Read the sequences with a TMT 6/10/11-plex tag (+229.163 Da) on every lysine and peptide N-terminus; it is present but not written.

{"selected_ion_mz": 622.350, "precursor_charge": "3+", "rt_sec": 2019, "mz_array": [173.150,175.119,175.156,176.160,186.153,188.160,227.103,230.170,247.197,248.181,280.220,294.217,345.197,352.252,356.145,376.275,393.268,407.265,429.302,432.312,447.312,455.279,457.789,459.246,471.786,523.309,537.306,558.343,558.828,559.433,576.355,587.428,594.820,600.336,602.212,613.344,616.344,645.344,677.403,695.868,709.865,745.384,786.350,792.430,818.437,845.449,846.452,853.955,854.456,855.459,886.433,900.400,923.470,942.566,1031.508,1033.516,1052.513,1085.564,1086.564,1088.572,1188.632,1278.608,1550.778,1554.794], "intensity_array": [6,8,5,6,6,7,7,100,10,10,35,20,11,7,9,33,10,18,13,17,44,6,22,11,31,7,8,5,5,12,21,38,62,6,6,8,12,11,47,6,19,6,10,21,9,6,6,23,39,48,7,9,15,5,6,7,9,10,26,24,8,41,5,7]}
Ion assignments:
376.275: y1
447.312: y2
576.355: y3
677.403: y4
792.430: y5
923.470: y6
1052.513: y7
1278.608: y9
587.428: b1
294.217: b1++
407.265: b3++
942.566: b4
471.786: b4++
537.306: b5++
1188.632: b6
594.820: b6++
645.344: b7++
709.865: b8++
745.384: b9++
429.302: y2-H2O
558.343: y3-H2O
559.433: a1
616.344: prec-H2O+++
227.103: internal PE
356.145: internal PEE
602.212: internal PEEMD
230.170: intact tag
Rank 1: KPEEMDTEAK (0.99)
Formula: C72[13C]12H140N15[15N]3O26S
Calculated mass: 1864.0221 Da
Explained intensity: 58%
Bonds covered: 8 of 9
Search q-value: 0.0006
Protein match: Stretchin-Mlck, isoform U (Strn-Mlck, A0A0B4KG35)
Position in protein: 2696-2705
Taxon: Drosophila melanogaster
Observed mass: 1864.028 Da
Residues whose order the peaks leave open: P2-E3

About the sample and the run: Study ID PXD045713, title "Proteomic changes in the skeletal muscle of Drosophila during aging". The sample material stems from Drosophila melanogaster. Recorded for this sample: run type: fraction series; strain: w1118; material: thorax (skeletal muscle), male; mixed conditions: age 1 week and 8 weeks; fraction: 7. Proteins were cut into peptides with trypsin. Acquired on Orbitrap Fusion with HCD.